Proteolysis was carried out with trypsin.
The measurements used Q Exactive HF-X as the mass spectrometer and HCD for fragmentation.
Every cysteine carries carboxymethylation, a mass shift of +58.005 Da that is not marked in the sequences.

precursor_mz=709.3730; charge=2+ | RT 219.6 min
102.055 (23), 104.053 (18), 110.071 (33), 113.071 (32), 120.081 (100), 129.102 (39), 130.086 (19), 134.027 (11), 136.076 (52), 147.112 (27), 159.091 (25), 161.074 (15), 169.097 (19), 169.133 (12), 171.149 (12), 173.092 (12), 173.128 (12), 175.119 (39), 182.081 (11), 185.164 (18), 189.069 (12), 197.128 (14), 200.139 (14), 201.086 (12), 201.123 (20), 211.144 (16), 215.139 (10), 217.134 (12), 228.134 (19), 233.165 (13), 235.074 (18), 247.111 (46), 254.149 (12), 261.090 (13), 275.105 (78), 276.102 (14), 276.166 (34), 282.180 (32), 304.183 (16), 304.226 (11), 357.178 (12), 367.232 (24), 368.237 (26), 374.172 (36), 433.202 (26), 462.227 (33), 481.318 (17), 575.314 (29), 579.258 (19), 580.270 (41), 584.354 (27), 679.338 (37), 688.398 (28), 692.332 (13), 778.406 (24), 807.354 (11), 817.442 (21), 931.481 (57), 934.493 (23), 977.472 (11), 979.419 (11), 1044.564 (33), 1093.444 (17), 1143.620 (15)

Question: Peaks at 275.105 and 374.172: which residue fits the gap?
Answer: Gap of 99.067 observed, consistent with residue mass 99.068 for valine (V).

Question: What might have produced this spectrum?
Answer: LCVLNEILGTER
Estimated probability: 99%
Alternative assignments: nothing close

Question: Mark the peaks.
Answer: 102.055 (Imm-E), 175.119 (y1), 247.111 (a2), 275.105 (b2), 357.178 (LNE internal), 374.172 (b3), 462.227 (y4), 575.314 (y5), 688.398 (y6), 817.442 (y7), 931.481 (y8), 1044.564 (y9)

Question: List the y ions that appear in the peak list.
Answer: y1, y4, y5, y6, y7, y8 and y9.